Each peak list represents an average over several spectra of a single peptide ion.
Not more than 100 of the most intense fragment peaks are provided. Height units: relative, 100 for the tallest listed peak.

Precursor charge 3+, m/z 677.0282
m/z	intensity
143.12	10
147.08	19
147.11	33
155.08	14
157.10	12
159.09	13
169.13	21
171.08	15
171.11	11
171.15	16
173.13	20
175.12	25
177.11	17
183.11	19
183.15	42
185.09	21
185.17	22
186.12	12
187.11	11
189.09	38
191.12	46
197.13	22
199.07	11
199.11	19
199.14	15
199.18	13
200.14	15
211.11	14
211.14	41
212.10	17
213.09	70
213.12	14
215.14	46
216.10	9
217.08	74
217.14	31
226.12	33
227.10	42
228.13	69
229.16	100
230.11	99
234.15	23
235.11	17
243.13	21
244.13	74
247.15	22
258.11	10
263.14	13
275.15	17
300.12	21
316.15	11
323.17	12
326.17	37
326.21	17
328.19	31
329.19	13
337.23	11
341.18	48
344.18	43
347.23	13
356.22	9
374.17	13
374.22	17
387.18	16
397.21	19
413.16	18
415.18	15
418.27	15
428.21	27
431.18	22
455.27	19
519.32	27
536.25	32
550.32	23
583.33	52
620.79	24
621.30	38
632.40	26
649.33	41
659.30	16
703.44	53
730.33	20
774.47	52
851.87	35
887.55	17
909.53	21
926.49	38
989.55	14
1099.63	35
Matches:
1. SEVDIDALSPDLAALTAISK [firm, 99%]
Chemical formula: C88H149N21O33 | Backbone bonds with an ion: 15 of 19 | Order taken from the database: S1-E2, I5-D6, L8-S9, P10-D11
Identified fragments:
  147.11 y1
  189.09 a2
  199.07 b2-H2O
  217.08 b2
  234.15 y2
  300.12 internal SPD
  316.15 b3
  326.17 internal PDL
  328.19 internal VDI
  329.19 internal VDI isotope
  347.23 y3
  387.18 internal DALS
  397.21 internal PDLA
  413.16 b4-H2O
  415.18 internal DIDA
  418.27 y4
  431.18 b4
  519.32 y5
  550.32 y11++
  632.40 y6
  659.30 b6
  703.44 y7
  730.33 b7
  774.47 y8
  887.55 y9
  1099.63 y11

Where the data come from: Species sampled: Escherichia coli. Fragmentation technique: HCD.